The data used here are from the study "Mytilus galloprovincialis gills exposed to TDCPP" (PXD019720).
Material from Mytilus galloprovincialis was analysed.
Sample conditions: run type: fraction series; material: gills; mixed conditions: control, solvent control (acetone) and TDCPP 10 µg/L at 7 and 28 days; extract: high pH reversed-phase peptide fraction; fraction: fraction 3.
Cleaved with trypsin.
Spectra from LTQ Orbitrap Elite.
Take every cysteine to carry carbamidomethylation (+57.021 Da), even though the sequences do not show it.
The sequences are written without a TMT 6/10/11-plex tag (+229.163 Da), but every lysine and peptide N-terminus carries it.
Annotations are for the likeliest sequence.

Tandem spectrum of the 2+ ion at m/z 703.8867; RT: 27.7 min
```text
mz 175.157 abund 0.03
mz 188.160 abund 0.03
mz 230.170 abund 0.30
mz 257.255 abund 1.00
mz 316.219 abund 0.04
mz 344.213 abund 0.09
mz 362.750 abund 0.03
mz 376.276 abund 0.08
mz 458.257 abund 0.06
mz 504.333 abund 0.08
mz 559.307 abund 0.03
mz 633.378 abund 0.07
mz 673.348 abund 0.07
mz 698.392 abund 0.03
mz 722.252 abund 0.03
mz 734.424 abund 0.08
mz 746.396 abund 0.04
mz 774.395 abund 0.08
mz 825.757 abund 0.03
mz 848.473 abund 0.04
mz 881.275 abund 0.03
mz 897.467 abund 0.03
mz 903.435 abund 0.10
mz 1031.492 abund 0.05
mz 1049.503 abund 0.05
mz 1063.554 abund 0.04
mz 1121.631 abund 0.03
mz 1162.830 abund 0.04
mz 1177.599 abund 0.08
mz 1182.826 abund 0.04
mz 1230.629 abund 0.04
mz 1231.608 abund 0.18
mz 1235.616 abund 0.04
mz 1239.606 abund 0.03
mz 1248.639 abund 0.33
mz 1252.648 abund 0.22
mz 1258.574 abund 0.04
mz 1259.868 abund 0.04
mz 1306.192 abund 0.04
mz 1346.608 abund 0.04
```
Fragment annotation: 376.276 y1 +K, 504.333 y2 +Q, 633.378 y3 +E, 734.424 y4 +T, 848.473 y5 +N, 1063.554 y7 +NT, 344.213 b1 +N, 458.257 b2 +N, 559.307 b3 +T, 673.348 b4 +N, 774.395 b5 +T, 903.435 b6 +E, 1031.492 b7 +Q, 316.219 a1, 746.396 a5, 230.170 cleaved tag
Candidate: NNTNTEQK (prob. 0.99)
Chemical formula: C52[13C]8H101N15[15N]2O21
Monoisotopic mass: 1405.7567 Da
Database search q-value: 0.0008
Taxon: Mytilus galloprovincialis
Stretches of unproven order: none